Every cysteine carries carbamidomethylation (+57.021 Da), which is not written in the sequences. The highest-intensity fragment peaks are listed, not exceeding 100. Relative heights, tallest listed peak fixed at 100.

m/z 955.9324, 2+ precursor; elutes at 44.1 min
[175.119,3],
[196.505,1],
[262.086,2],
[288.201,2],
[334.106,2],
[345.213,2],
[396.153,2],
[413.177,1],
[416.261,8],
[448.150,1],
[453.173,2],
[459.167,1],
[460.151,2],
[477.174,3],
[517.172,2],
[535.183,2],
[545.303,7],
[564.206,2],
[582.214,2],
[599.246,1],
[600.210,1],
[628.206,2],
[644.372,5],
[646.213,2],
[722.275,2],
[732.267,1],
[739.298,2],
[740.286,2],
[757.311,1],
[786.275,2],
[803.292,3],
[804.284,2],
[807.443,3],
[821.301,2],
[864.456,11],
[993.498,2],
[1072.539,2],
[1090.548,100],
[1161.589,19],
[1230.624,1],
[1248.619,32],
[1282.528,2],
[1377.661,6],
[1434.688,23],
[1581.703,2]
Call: GASNM[+15.9949]GESAPEGYVEGALR, high, 99%
Formula: C78H123N23O31S
Calculated mass: 1909.8476 Da
Precursor error: +1.4 ppm
Matched intensity: 90%
Cleavages seen: 13 of 18
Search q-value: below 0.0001
Species: Sordaria macrospora
Residues the ladder does not order: G1-N4, G12-Y13, G16-A17
Ions assigned:
y1	175.12
int. NM[+15.9949]	262.09
y2	288.20
int. M[+15.9949]GE	334.11
b5-CH4SO	413.18
y4	416.26
int. NM[+15.9949]GE	448.15
b5-H2O	459.17
b5-NH3	460.15
b5	477.17
b6-NH3	517.17
y5	545.30
y6	644.37
b7-NH3	646.21
b8-H2O	732.27
b9-CH4SO	757.31
b9-H2O	803.29
b9-NH3	804.28
b9	821.30
y8	864.46
y9	993.50
y10-H2O	1072.54
y10	1090.55
y11	1161.59
y12	1248.62
y13	1377.66
y14	1434.69
y15	1581.70

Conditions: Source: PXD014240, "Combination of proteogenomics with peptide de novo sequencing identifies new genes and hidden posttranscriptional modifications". Origin (species): Sordaria macrospora. Experimental condition: strain: R19027 (wild type); genotype: wild type; genome: PRJNA391581; material: mycelium; time: 7 days; medium: BMM liquid medium; method: trypsin digestion, pH 8. Digestion protease: trypsin.